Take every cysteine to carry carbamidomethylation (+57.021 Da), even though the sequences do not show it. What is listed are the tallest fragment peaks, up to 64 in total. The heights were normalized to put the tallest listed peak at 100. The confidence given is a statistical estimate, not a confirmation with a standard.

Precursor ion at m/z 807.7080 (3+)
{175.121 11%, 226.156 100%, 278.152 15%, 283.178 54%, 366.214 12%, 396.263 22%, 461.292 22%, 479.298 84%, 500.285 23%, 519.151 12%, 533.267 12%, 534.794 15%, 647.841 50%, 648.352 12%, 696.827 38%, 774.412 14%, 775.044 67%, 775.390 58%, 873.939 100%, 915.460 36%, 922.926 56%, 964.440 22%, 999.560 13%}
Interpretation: IGPKT(+79.97)PPEEPES(+79.97)PKQIEQTR
Estimated probability: 0.90
Alternatives: nothing close
Chemical formula: C98H163N27O40P2
Explained intensity: 80%
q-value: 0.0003
Order not shown by the fragments: I1-K4, P6-E9, P10-S12, P13-K14, Q15-I16, E17-T19
Ion assignments:
{175.121 11% "y1", 226.156 100% "internal PK", 278.152 15% "?", 283.178 54% "internal GPK", 366.214 12% "?", 396.263 22% "b4", 461.292 22% "?", 479.298 84% "b5-98", 500.285 23% "y8^2", 519.151 12% "?", 533.267 12% "y4", 534.794 15% "y9-98^2", 647.841 50% "y11-98^2", 648.352 12% "?", 696.827 38% "y11^2", 774.412 14% "y6", 775.044 67% "prec-98^3", 775.390 58% "?", 873.939 100% "y15-98^2", 915.460 36% "?", 922.926 56% "y15^2", 964.440 22% "y16-98^2", 999.560 13% "y8"}

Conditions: Sample origin: Caenorhabditis elegans. enzyme=trypsin. Instrument and fragmentation method: Q Exactive HF, HCD.